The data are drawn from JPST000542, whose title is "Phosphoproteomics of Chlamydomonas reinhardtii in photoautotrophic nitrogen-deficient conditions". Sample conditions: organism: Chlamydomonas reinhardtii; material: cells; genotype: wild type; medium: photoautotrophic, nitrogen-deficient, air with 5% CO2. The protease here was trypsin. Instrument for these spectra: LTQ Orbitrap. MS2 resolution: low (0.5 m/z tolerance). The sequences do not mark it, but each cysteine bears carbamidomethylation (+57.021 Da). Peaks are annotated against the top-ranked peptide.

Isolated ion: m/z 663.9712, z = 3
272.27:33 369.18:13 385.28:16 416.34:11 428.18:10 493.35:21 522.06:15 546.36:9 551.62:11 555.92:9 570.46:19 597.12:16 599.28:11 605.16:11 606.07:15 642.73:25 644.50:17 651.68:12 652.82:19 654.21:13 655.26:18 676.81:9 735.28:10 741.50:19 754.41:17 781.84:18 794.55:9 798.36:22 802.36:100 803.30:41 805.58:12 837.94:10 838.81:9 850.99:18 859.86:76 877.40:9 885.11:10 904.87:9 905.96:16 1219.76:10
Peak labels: {"272.27": "y2 +PR", "385.28": "y3 +L", "570.46": "y6 +GGA", "741.50": "y9 +GGG", "802.36": "y19(2+)", "837.94": "y20(2+) +A", "597.12": "b13(2+)", "605.16": "b15-98(2+)", "850.99": "b21-18(2+)", "369.18": "b4-18 or b8-98(2+)", "794.55": "b9-98 or b20-18(2+)", "859.86": "b21(2+) or b22-98(2+)"}
Peptide call: DVTAPS[+79.9663]PSGSAAAGGGGGGALPR - weak; else DVTAPSPSGS[+79.9663]AAAGGGGGGALPR - very weak; else DVTAPSPS[+79.9663]GSAAAGGGGGGALPR - very weak
These differ only in where the modification sits.